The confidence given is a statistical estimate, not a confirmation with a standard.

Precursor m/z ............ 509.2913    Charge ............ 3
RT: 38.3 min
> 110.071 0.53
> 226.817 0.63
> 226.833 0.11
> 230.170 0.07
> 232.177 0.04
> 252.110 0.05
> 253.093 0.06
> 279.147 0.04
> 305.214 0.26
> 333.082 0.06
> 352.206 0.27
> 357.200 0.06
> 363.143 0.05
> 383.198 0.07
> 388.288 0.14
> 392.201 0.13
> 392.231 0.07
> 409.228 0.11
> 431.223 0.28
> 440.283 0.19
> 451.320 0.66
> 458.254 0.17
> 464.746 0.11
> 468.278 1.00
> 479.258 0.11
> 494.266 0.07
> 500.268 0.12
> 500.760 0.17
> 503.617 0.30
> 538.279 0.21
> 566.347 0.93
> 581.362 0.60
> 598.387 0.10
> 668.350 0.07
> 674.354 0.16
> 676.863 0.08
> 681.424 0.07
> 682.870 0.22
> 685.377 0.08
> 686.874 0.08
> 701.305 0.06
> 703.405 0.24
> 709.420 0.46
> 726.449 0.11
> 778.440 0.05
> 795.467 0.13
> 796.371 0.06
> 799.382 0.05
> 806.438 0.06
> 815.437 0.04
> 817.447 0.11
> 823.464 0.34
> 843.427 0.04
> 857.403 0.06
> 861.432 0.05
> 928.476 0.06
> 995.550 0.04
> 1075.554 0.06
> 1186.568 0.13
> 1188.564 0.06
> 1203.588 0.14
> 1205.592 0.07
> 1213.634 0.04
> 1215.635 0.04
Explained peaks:
451.320,y1+ +K[TMTpro]
566.347,y2+ +D
703.405,y3+ +H
352.206,y3++
817.447,y4+ +N
409.228,y4++
468.278,b1+ +[TMTpro]-Y
581.362,b2+ +I
709.420,b3+ +Q
823.464,b4+ +N
1075.554,b6+ +HD
538.279,b6++
928.476,y5-NH3+
464.746,y5-NH3++
806.438,b4-NH3+
440.283,a1+
681.424,a3+
795.467,a4+
503.617,p-NH3+++
252.110,int NH
253.093,int HD
110.071,H immonium
305.214,cleaved tag
Candidate: [TMTpro]-YIQNHDK[TMTpro]
Certainty: secure
Mods: a TMTpro tag on the N-terminus and a TMTpro tag on K7
Monoisotopic mass: 1524.8546 Da
Share of listed intensity explained: 62%
Source protein: Outer membrane receptor for transport of vitamin B12, E colicins, and bacteriophage BF23 (btuB, Q6MHH3)
Species: Bdellovibrio bacteriovorus
Measured neutral mass: 1524.852 Da
Order not fixed by the main ion series: none

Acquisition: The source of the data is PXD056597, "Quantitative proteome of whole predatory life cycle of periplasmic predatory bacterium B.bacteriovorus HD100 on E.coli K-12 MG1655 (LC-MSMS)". The sample comes from Bdellovibrio bacteriovorus HD100. Experimental condition: strain: HD100 and K-12 MG1655; material: cell pellet; genotype: wild type; medium: Ca/HEPES buffer. Protein digestion was performed with trypsin. MS/MS acquired on Orbitrap Fusion Lumos.